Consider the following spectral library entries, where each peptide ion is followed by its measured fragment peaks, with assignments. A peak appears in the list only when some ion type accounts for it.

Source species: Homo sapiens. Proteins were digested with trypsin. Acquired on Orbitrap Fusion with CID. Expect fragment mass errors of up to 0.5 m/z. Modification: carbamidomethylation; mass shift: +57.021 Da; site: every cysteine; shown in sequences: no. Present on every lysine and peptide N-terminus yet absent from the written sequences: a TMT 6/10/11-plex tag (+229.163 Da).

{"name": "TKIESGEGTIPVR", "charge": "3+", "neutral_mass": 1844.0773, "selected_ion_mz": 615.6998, "masses": [303.3, 331.2, 344.8, 354.2, 371.3, 401.5, 466.0, 509.5, 537.9, 593.4, 602.5, 609.8, 630.9, 642.3, 643.4, 670.4, 672.3, 681.5, 728.9, 738.0, 758.0, 786.6, 828.3, 915.3, 916.4], "heights": [12, 39, 18, 16, 13, 16, 73, 22, 15, 22, 50, 30, 25, 34, 10, 16, 62, 100, 42, 73, 20, 14, 21, 33, 9], "ann": ["a1", "b1", "b2 2+", "y3-NH3", "y3", "b3 2+", "b4 2+", "b5 2+", "b6 2+", "b7-H2O 2+", "b7 2+", "p-H2O 3+", "b8 2+", "y6", "y6 isotope", "b2-H2O", "b9-H2O 2+", "b9 2+", "b10-H2O 2+", "b10 2+", "y12 2+", "b11 2+", "y8", "y9", "y9 isotope"]}
Confidence: very strong

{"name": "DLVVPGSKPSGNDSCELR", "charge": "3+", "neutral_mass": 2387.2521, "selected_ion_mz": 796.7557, "masses": [288.3, 345.2, 458.3, 529.4, 557.4, 558.4, 628.2, 656.4, 657.6, 664.3, 665.3, 720.3, 739.6, 867.1, 907.6, 916.6, 966.3, 1022.7, 1051.2, 1107.5, 1578.7], "heights": [9, 16, 22, 6, 38, 12, 51, 47, 16, 40, 12, 9, 6, 100, 5, 34, 16, 11, 40, 12, 5], "ann": ["y2", "b1", "b2", "a3", "b3", "b3 isotope", "b8 2+", "b4", "b4 isotope", "y5", "y5 isotope", "b10 2+", "b11-H2O 2+", "y14 2+", "y15-H2O 2+", "y15 2+", "y16 2+", "y17 2+", "b16 2+", "b17 2+", "y12"]}
Confidence: very strong